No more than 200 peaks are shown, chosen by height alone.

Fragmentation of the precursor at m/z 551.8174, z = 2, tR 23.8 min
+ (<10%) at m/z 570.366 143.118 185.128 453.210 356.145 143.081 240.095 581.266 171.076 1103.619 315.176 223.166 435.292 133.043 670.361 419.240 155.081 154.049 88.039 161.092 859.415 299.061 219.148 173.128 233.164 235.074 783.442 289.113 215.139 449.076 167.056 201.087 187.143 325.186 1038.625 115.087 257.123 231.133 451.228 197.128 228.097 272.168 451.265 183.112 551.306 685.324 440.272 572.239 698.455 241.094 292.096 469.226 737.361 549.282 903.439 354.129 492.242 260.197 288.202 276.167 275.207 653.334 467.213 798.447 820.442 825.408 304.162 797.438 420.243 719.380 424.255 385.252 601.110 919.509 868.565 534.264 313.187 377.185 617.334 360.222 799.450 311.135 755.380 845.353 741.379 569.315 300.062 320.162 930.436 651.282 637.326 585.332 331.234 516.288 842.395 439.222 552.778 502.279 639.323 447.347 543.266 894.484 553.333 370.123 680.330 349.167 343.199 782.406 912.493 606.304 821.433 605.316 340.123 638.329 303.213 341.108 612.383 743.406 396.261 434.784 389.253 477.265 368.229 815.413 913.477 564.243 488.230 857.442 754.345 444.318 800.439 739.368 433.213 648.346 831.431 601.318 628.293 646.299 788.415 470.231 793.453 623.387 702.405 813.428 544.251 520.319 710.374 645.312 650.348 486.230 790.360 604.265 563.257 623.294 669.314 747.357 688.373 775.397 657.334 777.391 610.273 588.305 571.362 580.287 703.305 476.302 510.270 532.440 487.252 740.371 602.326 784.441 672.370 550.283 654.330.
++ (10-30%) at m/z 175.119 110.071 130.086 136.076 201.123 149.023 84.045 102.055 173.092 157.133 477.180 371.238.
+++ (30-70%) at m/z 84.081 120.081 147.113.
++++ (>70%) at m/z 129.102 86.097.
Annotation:
147.113 y1 +K
360.222 y3 +NV
570.366 y5 +PI
698.455 y6 +K
868.565 y8 +GI
434.784 y8^2+
235.074 b2 +SM[Oxidation]
292.096 b3 +G
743.406 b7
857.442 b8 +N
129.102 y1-H2O
130.086 y1-NH3
343.199 y3-NH3
171.076 b2-CH4SO
228.097 b3-CH4SO
793.453 b8-CH4SO
84.081 immonium K-NH3
86.097 immonium L/I
Assignment: SM[Oxidation]GIKPINVK
Estimated probability: 99%
Also possible: none
Modified residues: oxidation on M2
Elemental formula: C48H87N13O14S
Precursor error: -1.2 ppm
Matched intensity: 34%
Bond coverage: 7 of 9
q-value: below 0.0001
Protein: Glycine amidinotransferase (A0A3Q0KNU0)
Protein positions: 369-378
Precursor neutral mass: 1101.620 Da
Stretches of unproven order: S1-M2, P6-I7

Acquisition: The material is from Schistosoma mansoni. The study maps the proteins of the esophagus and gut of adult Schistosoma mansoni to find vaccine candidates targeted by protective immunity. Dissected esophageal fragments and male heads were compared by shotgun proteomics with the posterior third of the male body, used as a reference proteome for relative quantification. Sample details: material: male posterior third (back end); time: adult, 45 days after mouse infection; sex: male. Enzyme used for proteolysis: trypsin.